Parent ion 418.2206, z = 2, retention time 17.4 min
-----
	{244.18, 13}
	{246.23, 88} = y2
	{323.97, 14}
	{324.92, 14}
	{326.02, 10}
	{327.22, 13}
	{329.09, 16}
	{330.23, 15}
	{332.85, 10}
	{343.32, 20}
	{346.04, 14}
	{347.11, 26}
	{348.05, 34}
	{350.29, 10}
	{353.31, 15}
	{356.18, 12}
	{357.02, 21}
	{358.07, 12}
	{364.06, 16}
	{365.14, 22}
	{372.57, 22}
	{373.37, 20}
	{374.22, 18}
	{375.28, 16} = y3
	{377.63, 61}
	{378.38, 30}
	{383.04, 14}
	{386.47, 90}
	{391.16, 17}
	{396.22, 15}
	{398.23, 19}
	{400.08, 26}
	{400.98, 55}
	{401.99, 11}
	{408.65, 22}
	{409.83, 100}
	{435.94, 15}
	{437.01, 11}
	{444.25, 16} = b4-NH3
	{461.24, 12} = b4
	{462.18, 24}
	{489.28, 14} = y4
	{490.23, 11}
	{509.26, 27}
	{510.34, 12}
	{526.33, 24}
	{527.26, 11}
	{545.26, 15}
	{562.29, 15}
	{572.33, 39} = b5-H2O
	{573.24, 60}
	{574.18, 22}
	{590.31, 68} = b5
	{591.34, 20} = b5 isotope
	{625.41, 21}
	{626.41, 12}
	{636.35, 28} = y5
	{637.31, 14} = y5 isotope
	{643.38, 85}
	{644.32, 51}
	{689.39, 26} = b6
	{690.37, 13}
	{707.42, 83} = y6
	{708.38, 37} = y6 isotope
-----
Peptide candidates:
1. KAM(+15.99)NEVK: 0.99
Precursor error: -0.3 ppm
Bond coverage: 6 of 6
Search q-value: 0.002

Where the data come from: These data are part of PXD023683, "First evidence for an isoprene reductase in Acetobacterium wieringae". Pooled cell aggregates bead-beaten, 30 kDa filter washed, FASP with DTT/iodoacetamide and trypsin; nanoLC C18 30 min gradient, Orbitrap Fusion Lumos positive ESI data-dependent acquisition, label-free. Recorded for this sample: organism: enrichment culture (Acetobacterium wieringae and Comamonas sp.); material: cells; medium: H2/bicarbonate minimal medium; treatment: no isoprene; time: 10 days. Proteins were proteolysed with trypsin. Run on Orbitrap Fusion Lumos, fragmented with HCD. Expect fragment mass errors of up to 0.5 m/z.